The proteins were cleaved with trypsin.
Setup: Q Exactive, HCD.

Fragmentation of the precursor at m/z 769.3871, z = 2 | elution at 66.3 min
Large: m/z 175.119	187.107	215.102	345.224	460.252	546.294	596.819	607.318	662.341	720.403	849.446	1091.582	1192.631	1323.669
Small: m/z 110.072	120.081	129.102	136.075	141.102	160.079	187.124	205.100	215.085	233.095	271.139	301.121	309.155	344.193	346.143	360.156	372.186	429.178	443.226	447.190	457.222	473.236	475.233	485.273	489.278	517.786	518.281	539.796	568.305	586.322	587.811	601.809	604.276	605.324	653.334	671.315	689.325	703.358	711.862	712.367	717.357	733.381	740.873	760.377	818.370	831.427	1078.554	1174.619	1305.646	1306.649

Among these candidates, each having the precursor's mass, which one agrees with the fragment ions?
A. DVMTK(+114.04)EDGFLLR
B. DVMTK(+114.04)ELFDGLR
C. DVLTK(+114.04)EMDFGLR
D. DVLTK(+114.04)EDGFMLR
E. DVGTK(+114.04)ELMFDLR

B; DVMTK(+114.04)ELFDGLR. b and y ions that find a matching peak: 15 for A, 17 for B, 7 for C, 5 for D and 5 for E.

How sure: 99%
Fragment ions: 120.081 [immonium F] | 175.119 [y1] | 187.107 [a2] | 205.100 [int MT-CO] | 215.085 [int MT-H2O] | 215.102 [b2] | 233.095 [int MT] | 344.193 [int TK(+114.04)] | 345.224 [y3] | 346.143 [b3] | 372.186 [int K(+114.04)E] | 429.178 [b4-H2O] | 443.226 [y4-NH3] | 447.190 [b4] | 457.222 [b7-H2O++] | 460.252 [y4] | 473.236 [int TK(+114.04)E] | 475.233 [int MTK(+114.04)] | 485.273 [int K(+114.04)EL] | 546.294 [y8++] | 586.322 [int TK(+114.04)EL] | 587.811 [y9-H2O++] | 596.819 [y9++] | 604.276 [int MTK(+114.04)E] | 607.318 [y5] | 653.334 [y10-H2O++] | 662.341 [y10++] | 671.315 [b5-H2O] | 689.325 [b5] | 703.358 [y11-NH3++] | 720.403 [y6] | 760.377 [precursor-H2O++] | 818.370 [b6] | 831.427 [y7-H2O] | 849.446 [y7] | 1091.582 [y8] | 1174.619 [y9-H2O] | 1192.631 [y9] | 1306.649 [y10-NH3] | 1323.669 [y10]